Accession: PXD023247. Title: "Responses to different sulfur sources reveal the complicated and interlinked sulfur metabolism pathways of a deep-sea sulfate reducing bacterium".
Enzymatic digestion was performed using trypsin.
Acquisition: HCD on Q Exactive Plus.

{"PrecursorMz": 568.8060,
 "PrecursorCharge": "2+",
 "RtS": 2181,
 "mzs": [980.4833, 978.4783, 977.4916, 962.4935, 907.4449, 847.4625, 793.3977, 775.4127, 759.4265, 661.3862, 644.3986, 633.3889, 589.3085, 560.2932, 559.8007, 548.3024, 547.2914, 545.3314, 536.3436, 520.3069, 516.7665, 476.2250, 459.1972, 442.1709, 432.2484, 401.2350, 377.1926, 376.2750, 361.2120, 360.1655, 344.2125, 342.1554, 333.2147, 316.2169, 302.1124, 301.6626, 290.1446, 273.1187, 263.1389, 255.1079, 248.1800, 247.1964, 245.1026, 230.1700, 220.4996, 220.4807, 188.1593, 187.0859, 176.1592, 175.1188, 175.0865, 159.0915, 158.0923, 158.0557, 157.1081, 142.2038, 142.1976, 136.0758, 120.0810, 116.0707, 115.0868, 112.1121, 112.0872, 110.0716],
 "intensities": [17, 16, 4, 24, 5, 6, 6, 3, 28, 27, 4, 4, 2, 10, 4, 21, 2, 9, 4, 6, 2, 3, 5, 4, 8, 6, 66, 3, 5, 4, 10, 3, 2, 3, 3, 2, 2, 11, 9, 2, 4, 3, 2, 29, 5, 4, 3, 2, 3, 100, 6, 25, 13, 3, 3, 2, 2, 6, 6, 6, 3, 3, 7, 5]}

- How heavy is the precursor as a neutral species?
  1135.597 Da; that is (m/z − 1.00728) times 2.

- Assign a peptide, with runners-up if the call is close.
  #1 [TMT6plex]-NGFLWDR (prob. 0.99)

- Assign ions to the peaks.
  Imm-R-NH3 (112.0872), Imm-F (120.0810), y1-H2O+ (157.1081), y1-NH3+ (158.0923), Imm-W (159.0915), y1+ (175.1188), intact tag (230.1700), y2-NH3+ (273.1187), y2+ (290.1446), int. WD (302.1124), a1+ (316.2169), b1+ (344.2125), b2+ (401.2350), y3-NH3+ (459.1972), y3+ (476.2250), a3+ (520.3069), b3+ (548.3024), precursor-H2O++ (559.8007), precursor-NH3++ (560.2932), y4+ (589.3085), a4+ (633.3889), b4+ (661.3862), y6+ (793.3977), b5+ (847.4625), b6+ (962.4935)

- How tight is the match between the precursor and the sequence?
  By calculation the m/z is 568.8061, which means an error of -0.3 ppm.

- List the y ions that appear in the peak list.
  y1, y2, y3, y4 and y6.

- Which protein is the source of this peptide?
  Peptidase M16 (E8L03_09480, A0ABX6NEW2), residues 832 to 838; the same sequence is also encoded elsewhere (other genes: 1).

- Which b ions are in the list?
  b1, b2, b3, b4, b5 and b6.